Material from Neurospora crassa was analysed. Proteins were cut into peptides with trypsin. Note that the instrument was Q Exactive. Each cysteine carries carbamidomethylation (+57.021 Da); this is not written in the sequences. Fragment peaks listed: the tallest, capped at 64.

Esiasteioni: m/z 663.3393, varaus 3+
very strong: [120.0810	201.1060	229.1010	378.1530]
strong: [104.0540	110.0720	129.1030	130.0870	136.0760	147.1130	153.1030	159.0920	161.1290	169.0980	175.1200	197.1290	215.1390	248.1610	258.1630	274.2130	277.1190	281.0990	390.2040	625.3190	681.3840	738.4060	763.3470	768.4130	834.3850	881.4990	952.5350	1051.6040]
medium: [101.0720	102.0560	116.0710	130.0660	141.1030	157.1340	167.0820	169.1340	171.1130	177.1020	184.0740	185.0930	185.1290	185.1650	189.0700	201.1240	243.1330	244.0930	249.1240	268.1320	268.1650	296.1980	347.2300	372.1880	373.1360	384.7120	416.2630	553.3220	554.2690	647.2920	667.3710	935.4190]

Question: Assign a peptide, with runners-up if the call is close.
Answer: APVVEEIITTTAGDDEVTK 0.99

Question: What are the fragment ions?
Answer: y1-H2O at 129.1030, b9 at 952.5350, y7 at 763.3470, b7 at 738.4060, y1 at 147.1130, b2 at 169.0980, y2 at 248.1610, b6 at 625.3190, y8 at 834.3850, y1-NH3 at 130.0870, a2 at 141.1030, b3 at 268.1650, imm(E) at 102.0560, y3 at 347.2300, y2-NH3(2+) at 116.0710

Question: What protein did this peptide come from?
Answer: glutaminase (pdx-2, Q1K8F5), residues 164 to 182.

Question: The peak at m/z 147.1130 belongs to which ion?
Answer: The ion observed at m/z 147.1130 is y1. It represents the last residue (K), charge 1+.

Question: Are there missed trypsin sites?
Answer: Missed cleavages: none.

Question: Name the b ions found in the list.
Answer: b2, b3, b6, b7 and b9.